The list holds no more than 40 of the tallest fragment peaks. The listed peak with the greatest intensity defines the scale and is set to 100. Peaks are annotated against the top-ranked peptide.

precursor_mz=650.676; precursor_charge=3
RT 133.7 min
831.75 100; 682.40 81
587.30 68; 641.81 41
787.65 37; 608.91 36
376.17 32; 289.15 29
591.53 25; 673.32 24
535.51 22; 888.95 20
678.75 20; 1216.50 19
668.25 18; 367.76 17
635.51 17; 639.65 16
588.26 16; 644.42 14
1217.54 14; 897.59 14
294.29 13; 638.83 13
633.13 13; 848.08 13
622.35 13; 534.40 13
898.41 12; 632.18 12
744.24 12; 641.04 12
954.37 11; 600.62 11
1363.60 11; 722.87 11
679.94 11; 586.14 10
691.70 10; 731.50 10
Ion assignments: y3²⁺ at 294.29; y4²⁺ at 367.76; y1 at 376.17; y7²⁺ at 534.40; y3 at 587.30; y3 iso1 at 588.26; b11²⁺ at 608.91; b12-H2O²⁺ at 673.32; b12²⁺ at 682.40; b14²⁺ at 787.65; y5 at 897.59; y6 at 954.37; b11 at 1216.50; b11 iso1 at 1217.54; b12 at 1363.60
Candidate: HSDELTSLLGYFPNK(+229.16) (90%)
Chemical formula: C86[13C]4H137N20[15N]O27
Theoretical neutral mass: 1949.0097 Da
Bond coverage: 6 of 14
Precursor neutral mass: 1949.006 Da
Order not shown by the fragments: H1-L8, P13-N14

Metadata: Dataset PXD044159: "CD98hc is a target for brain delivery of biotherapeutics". The sample material stems from Homo sapiens. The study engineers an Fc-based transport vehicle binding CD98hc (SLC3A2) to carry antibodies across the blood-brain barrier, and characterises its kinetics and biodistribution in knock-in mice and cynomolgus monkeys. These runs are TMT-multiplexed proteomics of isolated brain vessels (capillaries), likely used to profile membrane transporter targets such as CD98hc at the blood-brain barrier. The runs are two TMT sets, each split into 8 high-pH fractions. For digestion, trypsin was used. Fragment spectra were generated by CID and measured on Orbitrap Fusion. Fragment masses are of low resolution, good to about 0.5 m/z.